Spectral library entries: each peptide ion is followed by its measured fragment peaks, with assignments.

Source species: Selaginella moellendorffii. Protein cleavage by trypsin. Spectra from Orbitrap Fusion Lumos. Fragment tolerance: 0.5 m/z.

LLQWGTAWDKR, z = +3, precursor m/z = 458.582
- 199.3 (6) = a2
- 200.2 (1)
- 227.2 (7) = b2
- 256.2 (1)
- 302.3 (2)
- 303.4 (3) = y2
- 338.2 (1)
- 355.3 (3) = b3
- 358.8 (1)
- 359.5 (1)
- 369.3 (1)
- 377.4 (3)
- 383.5 (7)
- 385.4 (1)
- 389.2 (1)
- 412.2 (1)
- 417.5 (5) = y7++
- 418.3 (1)
- 420.9 (3)
- 437.8 (3)
- 438.8 (1)
- 440.2 (4)
- 441.2 (3)
- 442.2 (2)
- 443.3 (1)
- 444.1 (1)
- 446.2 (1)
- 447.0 (3)
- 449.1 (6)
- 450.2 (7)
- 451.3 (1)
- 452.2 (4)
- 453.1 (3)
- 488.5 (3)
- 501.6 (2)
- 508.5 (1)
- 510.5 (25) = y8++
- 511.4 (2)
- 524.9 (2)
- 525.5 (1)
- 530.3 (2)
- 537.7 (2)
- 541.4 (1)
- 554.2 (2)
- 558.5 (1)
- 561.5 (2)
- 565.7 (21) = y9-H2O++ or y9-NH3++
- 566.5 (12)
- 569.5 (1)
- 573.8 (4)
- 574.6 (100) = y9++
- 575.5 (11)
- 576.5 (3)
- 613.7 (2)
- 631.2 (17) = y10++
- 632.2 (2)
- 636.6 (2)
- 667.5 (1)
- 685.5 (2)
- 686.7 (2)
- 688.6 (3)
- 689.6 (2)
- 717.6 (1)
- 845.6 (2)
Estimated confidence: 99%

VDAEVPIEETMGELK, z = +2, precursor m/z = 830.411
- 300.3 (1)
- 316.2 (3)
- 387.3 (1)
- 397.3 (2)
- 415.4 (11) = b4
- 416.3 (3) = b4 iso1
- 469.4 (2)
- 486.4 (3) = a5
- 496.4 (2) = b5-H2O
- 514.4 (15) = b5
- 515.4 (4) = b5 iso1
- 574.2 (3) = y10++
- 615.5 (1)
- 623.8 (3) = y11++
- 678.6 (2) = y6
- 715.7 (4)
- 716.7 (2)
- 723.9 (2) = y13++
- 724.7 (2)
- 728.6 (2)
- 745.7 (3)
- 746.5 (1)
- 802.7 (9)
- 803.7 (4)
- 804.8 (1)
- 807.6 (2) = y7
- 808.6 (1) = y7 iso1
- 812.9 (2)
- 813.7 (2)
- 814.8 (1)
- 818.8 (1)
- 821.9 (1)
- 841.7 (2)
- 842.7 (1)
- 857.5 (3)
- 858.6 (3)
- 888.9 (1)
- 889.8 (2)
- 915.8 (4)
- 916.8 (2)
- 927.8 (1)
- 928.8 (1)
- 936.7 (3) = y8
- 937.7 (2) = y8 iso1
- 982.7 (1) = b9
- 1018.9 (2)
- 1019.7 (2)
- 1028.8 (2)
- 1029.9 (2)
- 1049.9 (2)
- 1128.8 (1)
- 1146.9 (100) = y10
- 1147.8 (74) = y10 iso1
- 1148.8 (19)
- 1191.9 (4)
- 1192.9 (2)
- 1245.9 (7) = y11
- 1246.9 (5) = y11 iso1
- 1247.9 (2)
- 1286.0 (1)
- 1376.0 (1)
- 1401.0 (1)
- 1401.9 (1)
Estimated confidence: 99%

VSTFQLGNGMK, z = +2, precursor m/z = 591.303
- 270.2 (5)
- 468.5 (7)
- 480.8 (9)
- 482.5 (6)
- 489.5 (82)
- 498.5 (35) = y9++
- 506.4 (32) = y5
- 507.4 (7) = y5 iso1
- 509.6 (5)
- 519.9 (6)
- 524.6 (65)
- 525.6 (7)
- 533.4 (5)
- 542.1 (13) = y10++
- 548.4 (13)
- 549.5 (9)
- 555.2 (5)
- 558.7 (6)
- 559.7 (8)
- 560.5 (5)
- 563.4 (13) = b5
- 564.6 (11)
- 565.6 (8)
- 568.7 (8)
- 569.6 (6)
- 572.6 (9)
- 573.6 (100)
- 578.6 (6)
- 579.6 (13)
- 580.5 (8)
- 581.7 (29)
- 582.6 (65) = p-H2O++
- 583.4 (8)
- 619.5 (24) = y6
- 620.5 (9) = y6 iso1
- 631.5 (5)
- 632.6 (7)
- 650.7 (7)
- 658.5 (5) = b6-H2O
- 676.6 (12) = b6
- 692.4 (7)
- 704.6 (6)
- 705.6 (6) = a7
- 723.2 (6)
- 725.6 (12)
- 735.6 (5)
- 747.6 (31) = y7
- 748.6 (10) = y7 iso1
- 757.4 (7)
- 779.6 (6)
- 786.2 (37)
- 787.1 (9)
- 809.2 (9)
- 821.8 (6)
- 837.7 (9)
- 894.7 (19) = y8
- 895.7 (8) = y8 iso1
- 936.7 (18)
- 937.7 (7)
- 995.7 (26) = y9
- 996.7 (10) = y9 iso1
- 1005.6 (7)
- 1035.7 (9) = b10
- 1082.8 (6) = y10
Estimated confidence: 99%

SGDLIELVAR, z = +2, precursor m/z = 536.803
- 233.2 (6)
- 261.3 (6)
- 345.3 (8) = y3 or a4
- 373.3 (7) = b4
- 456.4 (5)
- 458.4 (8)
- 471.5 (5)
- 479.5 (5)
- 486.4 (17) = b5
- 487.5 (7) = b5 iso1
- 503.5 (13)
- 504.3 (8)
- 512.7 (5)
- 514.9 (5)
- 516.3 (5)
- 518.4 (12)
- 519.3 (34)
- 520.3 (11)
- 521.4 (8)
- 522.5 (6)
- 524.9 (11)
- 526.2 (6)
- 527.3 (18)
- 528.1 (40) = p-H2O++
- 529.0 (6)
- 530.2 (8)
- 564.5 (27)
- 587.5 (33) = y5
- 588.6 (10) = y5 iso1
- 601.9 (7)
- 602.5 (5)
- 611.1 (33)
- 615.4 (5) = b6
- 619.9 (14)
- 623.5 (7)
- 626.0 (7)
- 627.9 (7)
- 639.8 (8)
- 657.9 (5)
- 662.2 (10)
- 664.1 (15)
- 666.5 (16)
- 674.1 (5)
- 675.6 (100)
- 676.8 (5)
- 681.9 (5)
- 682.7 (5)
- 691.2 (29)
- 692.0 (6)
- 696.2 (11)
- 697.3 (5)
- 700.6 (22) = y6
- 701.6 (9) = y6 iso1
- 704.7 (5)
- 718.4 (15)
- 719.2 (8)
- 728.5 (6) = b7
- 732.0 (6)
- 786.7 (5)
- 796.7 (7) = y7-NH3
- 813.7 (5) = y7
- 827.7 (11) = b8
- 828.8 (5) = b8 iso1
- 846.0 (6)
Estimated confidence: 99%

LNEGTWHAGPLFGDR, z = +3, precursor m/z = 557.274
- 228.3 (9) = b2
- 340.2 (4)
- 347.2 (7) = y3
- 352.9 (9) = y6++
- 357.3 (6) = b3
- 385.0 (4)
- 441.4 (5)
- 460.8 (6)
- 485.3 (9) = y9++
- 486.1 (5)
- 494.4 (15) = y4
- 495.4 (8)
- 503.6 (4)
- 504.6 (3)
- 508.0 (4)
- 509.2 (7)
- 518.9 (47)
- 519.6 (54)
- 523.5 (4)
- 533.3 (3)
- 536.7 (4)
- 539.7 (7)
- 545.9 (53)
- 547.7 (5)
- 548.8 (6)
- 578.6 (24) = y10++
- 579.6 (4)
- 580.6 (5)
- 588.8 (4)
- 614.3 (4)
- 629.2 (17) = y11++
- 648.7 (10) = y12-H2O++
- 653.8 (5)
- 657.7 (100) = y12++
- 658.6 (10)
- 662.6 (7) = b12++
- 691.7 (9)
- 704.6 (9) = y6
- 713.2 (34)
- 714.2 (6)
- 715.4 (4)
- 716.3 (7)
- 722.0 (96) = y13++
- 722.6 (96)
- 729.3 (29)
- 730.1 (24)
- 730.9 (3)
- 733.9 (5)
- 734.8 (6)
- 742.4 (5)
- 748.8 (4)
- 761.6 (18) = y7
- 762.6 (7) = y7 iso1
- 770.3 (12)
- 771.1 (7)
- 775.8 (5)
- 777.8 (45)
- 778.8 (94) = y14++
- 779.6 (52)
- 784.6 (11)
- 832.6 (8) = y8
- 901.6 (3)
- 949.7 (4)
- 966.6 (3) = b9
Estimated confidence: 99%

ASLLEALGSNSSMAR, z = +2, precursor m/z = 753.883
- 464.4 (8) = y4
- 496.5 (6) = b5-H2O
- 514.4 (5) = b5
- 551.5 (9) = y5
- 567.5 (8) = b6-H2O
- 585.6 (16) = b6
- 609.5 (9) = y12-H2O++
- 618.6 (4) = y12++
- 631.9 (5)
- 648.5 (4) = y6-NH3
- 653.6 (4)
- 660.2 (4)
- 665.6 (16) = y6
- 666.6 (7) = y6 iso1
- 670.6 (6) = a7
- 680.6 (17) = b7-H2O
- 681.6 (6) = b7-H2O iso1
- 698.6 (44) = b7
- 699.6 (12) = b7 iso1
- 700.5 (5)
- 727.7 (4) = a8
- 734.6 (9) = y7-H2O
- 735.8 (27)
- 736.7 (16)
- 737.7 (9)
- 741.5 (9)
- 744.4 (9)
- 745.2 (22) = p-H2O++
- 784.5 (7)
- 785.4 (7)
- 791.6 (10) = y8-H2O
- 792.5 (8)
- 809.6 (100) = y8
- 810.6 (24) = y8 iso1
- 819.8 (6)
- 820.8 (8)
- 824.7 (7) = b9-H2O
- 842.7 (8) = b9
- 875.7 (5)
- 876.9 (5)
- 900.8 (5)
- 904.9 (6)
- 905.8 (8)
- 922.7 (27) = y9
- 923.6 (9) = y9 iso1
- 938.7 (5) = b10-H2O
- 956.8 (6) = b10
- 962.8 (7)
- 993.8 (22) = y10
- 994.7 (7) = y10 iso1
- 1029.9 (4)
- 1043.8 (9) = b11
- 1044.8 (4) = b11 iso1
- 1049.8 (14)
- 1050.8 (9)
- 1122.8 (12) = y11
- 1123.8 (6) = y11 iso1
- 1130.8 (5) = b12
- 1150.9 (10)
- 1151.9 (6)
- 1235.8 (5) = y12
- 1243.8 (4) = b13-H2O
- 1261.8 (7) = b13
- 1332.9 (7) = b14
Estimated confidence: 99%